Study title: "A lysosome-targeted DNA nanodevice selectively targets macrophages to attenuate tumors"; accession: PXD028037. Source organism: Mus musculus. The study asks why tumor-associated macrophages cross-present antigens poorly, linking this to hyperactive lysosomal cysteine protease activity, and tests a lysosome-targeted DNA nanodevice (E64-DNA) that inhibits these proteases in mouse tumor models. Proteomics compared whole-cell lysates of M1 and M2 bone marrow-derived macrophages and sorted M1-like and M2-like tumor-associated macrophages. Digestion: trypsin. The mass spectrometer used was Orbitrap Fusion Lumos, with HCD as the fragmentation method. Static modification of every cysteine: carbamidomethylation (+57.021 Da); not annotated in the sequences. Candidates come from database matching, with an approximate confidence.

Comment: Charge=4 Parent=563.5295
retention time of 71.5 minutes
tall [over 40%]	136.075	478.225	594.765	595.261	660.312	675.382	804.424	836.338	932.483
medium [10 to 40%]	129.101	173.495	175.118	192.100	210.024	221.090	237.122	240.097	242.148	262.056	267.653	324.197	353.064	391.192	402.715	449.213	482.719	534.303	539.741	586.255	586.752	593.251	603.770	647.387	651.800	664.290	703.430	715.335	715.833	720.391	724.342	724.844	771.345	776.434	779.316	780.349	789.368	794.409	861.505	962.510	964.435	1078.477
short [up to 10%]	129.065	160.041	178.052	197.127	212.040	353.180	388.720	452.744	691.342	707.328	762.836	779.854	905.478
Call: YREILEQLQNKGDADSSER
Certainty: 99%
Modified residues: none
Chemical formula: C93H151N29O36
Calculated monoisotopic mass: 2250.0877 Da
Precursor error: +0.6 ppm
Measured neutral mass: 2250.089 Da
Residues whose order the peaks leave open: Y1-E3, S17-E18
Assigned peaks:
136.08,imm(Y)
175.12,y1+
242.15,QL internal
391.19,y3+
402.72,b6++
449.21,b3+
478.23,y4+
482.72,y9++
539.74,y10++
593.25,y5+
594.77,y11-H2O++
595.26,y11-NH3++
603.77,y11++
647.39,a5+
651.80,y12-NH3++
660.31,y12++
664.29,y6+
675.38,b5+
715.34,y13-H2O++
715.83,y13-NH3++
724.34,y13++
724.84,y13++ isotope
776.43,a6+
779.32,y7+
779.85,y14-H2O++
780.35,y14-NH3++
794.41,b13++
804.42,b6+
836.34,y8+
932.48,b7+
964.44,y9+
1078.48,y10+